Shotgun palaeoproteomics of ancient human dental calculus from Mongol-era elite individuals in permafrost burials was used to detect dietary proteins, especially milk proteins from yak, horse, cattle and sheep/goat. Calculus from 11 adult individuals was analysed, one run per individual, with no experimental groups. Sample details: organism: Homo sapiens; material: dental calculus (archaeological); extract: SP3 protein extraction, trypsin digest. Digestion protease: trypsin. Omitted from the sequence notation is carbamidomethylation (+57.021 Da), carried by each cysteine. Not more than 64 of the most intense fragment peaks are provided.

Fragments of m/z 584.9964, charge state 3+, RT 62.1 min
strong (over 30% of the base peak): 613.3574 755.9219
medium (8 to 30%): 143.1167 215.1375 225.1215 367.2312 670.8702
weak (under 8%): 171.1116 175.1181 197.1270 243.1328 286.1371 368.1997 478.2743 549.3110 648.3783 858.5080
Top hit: ELGIDPNRPIVAFVGR - almost certain, 99%
Modified residues: none
Precursor mass error: -0.5 ppm
Matched intensity: 93%
Residues whose order the peaks leave open: E1-L2, G3-I4, P6-R8, P9-I10, F13-G15
Peak labels:
143.12 internal-LG-CO
171.11 internal-LG
175.12 y1
215.14 a2
225.12 b2-H2O
243.13 b2
286.14 internal-GID
368.20 internal-PNR
478.27 y4
549.31 y5
613.36 y11++
648.38 y6
670.87 y12++
755.92 y14++
858.51 y8